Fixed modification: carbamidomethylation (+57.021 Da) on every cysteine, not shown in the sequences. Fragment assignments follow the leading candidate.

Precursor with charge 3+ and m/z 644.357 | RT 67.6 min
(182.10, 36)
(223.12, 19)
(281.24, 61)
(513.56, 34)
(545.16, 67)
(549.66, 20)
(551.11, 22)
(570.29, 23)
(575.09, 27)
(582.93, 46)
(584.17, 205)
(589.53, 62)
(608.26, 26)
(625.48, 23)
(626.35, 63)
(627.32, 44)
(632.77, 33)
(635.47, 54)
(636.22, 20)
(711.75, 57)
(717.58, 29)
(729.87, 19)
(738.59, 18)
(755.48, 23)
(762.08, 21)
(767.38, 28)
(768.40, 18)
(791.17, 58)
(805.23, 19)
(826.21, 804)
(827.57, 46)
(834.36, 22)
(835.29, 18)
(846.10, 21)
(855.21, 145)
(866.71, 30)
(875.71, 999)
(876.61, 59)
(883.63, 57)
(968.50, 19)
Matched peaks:
  182.10 y1
  281.24 y2
  834.36 y7
  767.38 y13^2
  625.48 b5
  738.59 b6
  549.66 b9^2
  711.75 b12^2
  762.08 b13^2
  826.21 b14^2
  875.71 b15^2
  584.17 b15^3
Proposed peptides:
1. RIQNILTEEPKVTQVY	99%
Calculated monoisotopic mass: 1930.0524 Da | Cleavages seen: 8 of 15 | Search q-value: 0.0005 | Taxon: Homo sapiens | Observed mass: 1930.049 Da | Residues whose order the peaks leave open: R1-Q3, N4-I5, T7-E9, P10-V12

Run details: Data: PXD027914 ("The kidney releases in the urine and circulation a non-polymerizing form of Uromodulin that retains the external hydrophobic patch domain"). The origin of the sample is Homo sapiens. Experimental condition: method: Orbitrap Fusion Lumos, chymotrypsin digest, CID. Digestion enzyme: chymotrypsin. Fragmentation = CID. Fragment m/z values are accurate only to about 0.5.